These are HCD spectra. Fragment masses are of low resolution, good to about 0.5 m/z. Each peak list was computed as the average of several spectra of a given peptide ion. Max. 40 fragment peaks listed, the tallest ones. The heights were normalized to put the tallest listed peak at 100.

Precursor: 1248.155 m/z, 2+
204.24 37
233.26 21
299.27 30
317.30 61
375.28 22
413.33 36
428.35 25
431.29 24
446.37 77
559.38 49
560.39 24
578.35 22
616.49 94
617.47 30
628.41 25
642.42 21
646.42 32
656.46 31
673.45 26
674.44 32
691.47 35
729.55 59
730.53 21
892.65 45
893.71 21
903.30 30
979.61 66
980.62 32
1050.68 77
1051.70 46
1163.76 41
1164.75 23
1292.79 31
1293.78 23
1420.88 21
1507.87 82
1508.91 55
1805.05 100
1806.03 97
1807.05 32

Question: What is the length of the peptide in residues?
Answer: Length: 24 residues.

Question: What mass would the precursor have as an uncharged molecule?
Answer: Result 2494.295 Da; calc: (m/z − 1.00728) × 2.

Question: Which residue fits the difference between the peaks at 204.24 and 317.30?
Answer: The interval measures 113.06 and matches leucine or isoleucine (L/I), residue mass 113.08.

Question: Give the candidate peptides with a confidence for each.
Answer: IFSGTANPSLSQEIASYLGLELGK 0.99

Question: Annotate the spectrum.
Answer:
204.24 → y2
233.26 → a2
299.27 → y3-H2O
317.30 → y3
428.35 → y4-H2O
446.37 → y4
559.38 → y5 or b6-H2O
616.49 → y6
617.47 → y6 iso1
673.45 → b7-H2O
674.44 → b7-NH3
691.47 → b7
729.55 → y7
730.53 → y7 iso1
892.65 → y8
893.71 → y8 iso1
903.30 → y17++
979.61 → y9
980.62 → y9 iso1
1050.68 → y10
1051.70 → y10 iso1
1163.76 → y11
1164.75 → y11 iso1
1292.79 → y12
1293.78 → y12 iso1
1420.88 → y13
1507.87 → y14
1508.91 → y14 iso1
1805.05 → y17
1806.03 → y17 iso1